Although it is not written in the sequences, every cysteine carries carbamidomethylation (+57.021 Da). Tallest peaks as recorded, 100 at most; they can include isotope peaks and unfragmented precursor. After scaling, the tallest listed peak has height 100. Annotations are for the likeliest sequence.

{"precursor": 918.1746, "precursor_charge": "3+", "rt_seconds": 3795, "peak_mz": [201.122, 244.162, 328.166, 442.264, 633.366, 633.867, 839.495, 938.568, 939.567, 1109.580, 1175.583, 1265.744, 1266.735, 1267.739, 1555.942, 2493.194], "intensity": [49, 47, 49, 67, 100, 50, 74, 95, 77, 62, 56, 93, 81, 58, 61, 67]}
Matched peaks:
mz,ion
244.162,y2
442.264,y4
839.495,y8
938.568,y9
1265.744,y12
633.366,y12²⁺
201.122,b2
328.166,int PMV
633.867,y12²⁺ 13C
939.567,y9 13C
Peptide: LSTSLYFPHTLNIPMVVGNLIPTPK
Probability correct: 0.90
Mods: none | Formula: C129H206N30O34S | Monoisotopic mass: 2751.5033 Da | Error: -0.5 ppm | Share of listed intensity explained: 65% | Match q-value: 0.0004 | Protein: Uncharacterized protein (NEZAVI_LOCUS11039, A0A9P0MP64) | Residues: 3593-3617 | Organism: Nezara viridula | Neutral mass: 2751.502 Da | Order not fixed by the main ion series: L1-S2, T3-I13, P14-V16, G18-I21, P22-T23, P24-K25

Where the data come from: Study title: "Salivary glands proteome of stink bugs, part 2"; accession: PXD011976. Sample organism: Nezara viridula. The sample: material: salivary glands; sex and stage: mature female; extract: soluble protein extract, trypsin digest. The sample was digested using trypsin. For these measurements the instrument was Q Exactive Plus.